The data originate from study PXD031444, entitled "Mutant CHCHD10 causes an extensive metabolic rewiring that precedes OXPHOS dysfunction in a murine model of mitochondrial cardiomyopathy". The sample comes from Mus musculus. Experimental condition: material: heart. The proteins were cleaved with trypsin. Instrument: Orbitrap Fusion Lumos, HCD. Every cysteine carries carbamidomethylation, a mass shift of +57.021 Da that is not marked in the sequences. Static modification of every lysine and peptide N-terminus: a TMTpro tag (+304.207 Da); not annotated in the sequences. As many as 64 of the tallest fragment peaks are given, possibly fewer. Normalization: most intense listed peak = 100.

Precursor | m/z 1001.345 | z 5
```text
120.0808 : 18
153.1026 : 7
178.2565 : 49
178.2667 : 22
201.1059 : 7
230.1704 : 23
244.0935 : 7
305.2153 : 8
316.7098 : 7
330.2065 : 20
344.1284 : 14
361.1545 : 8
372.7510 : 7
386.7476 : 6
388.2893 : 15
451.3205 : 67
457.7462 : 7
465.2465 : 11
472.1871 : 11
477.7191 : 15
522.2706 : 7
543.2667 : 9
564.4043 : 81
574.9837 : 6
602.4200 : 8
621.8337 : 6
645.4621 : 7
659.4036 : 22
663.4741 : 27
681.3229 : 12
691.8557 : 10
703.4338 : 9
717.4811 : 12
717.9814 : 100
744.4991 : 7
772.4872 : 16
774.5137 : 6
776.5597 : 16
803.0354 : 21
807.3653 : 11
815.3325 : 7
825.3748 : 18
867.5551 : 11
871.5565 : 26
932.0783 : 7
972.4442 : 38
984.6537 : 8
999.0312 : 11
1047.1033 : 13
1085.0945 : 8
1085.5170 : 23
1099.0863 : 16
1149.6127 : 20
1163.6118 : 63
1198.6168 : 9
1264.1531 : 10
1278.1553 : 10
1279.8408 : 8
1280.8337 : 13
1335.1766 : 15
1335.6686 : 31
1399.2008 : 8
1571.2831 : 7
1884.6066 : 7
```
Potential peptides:
1. CSEGSFLLTTFPRPVTVEPMDQLDDEEGLPEKLVIK - almost certain
Mods: only the fixed ones
Calculated mass: 5001.6541 Da
Share of listed intensity explained: 65%
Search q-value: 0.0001
Protein match: Non-POU domain-containing octamer-binding protein (Nono, Q99K48)
Species: Mus musculus
Precursor neutral mass: 5001.689 Da
Order not shown by the fragments: S2-E3, G4-S5, T9-V15, T16-V17, P19-D21, G28-L29, P30-K32
Interpreted peaks: 717.9814 = y7(2+), 564.4043 = y2, 451.3205 = y1, 1163.6118 = b18(2+), 972.4442 = b6, 1335.6686 = b21(2+) isotope, 663.4741 = y3, 871.5565 = internal-PEKLV, 659.4036 = internal-PEK, 803.0354 = y9(2+), 120.0808 = immonium F, 825.3748 = b5, 772.4872 = internal-LPEK, 776.5597 = y4, 1099.0863 = b17(2+), 1335.1766 = b21(2+), 344.1284 = internal-PMD, 1047.1033 = y13(2+), 681.3229 = b3, 807.3653 = b5-18, 465.2465 = b1, 472.1871 = internal-PMDQ, 999.0312 = b15(2+), 867.5551 = y10(2+), 1198.6168 = b8, 1399.2008 = b22(2+), 305.2153 = intact tag, 645.4621 = y3-18, 244.0935 = internal-DQ, 932.0783 = y11(2+)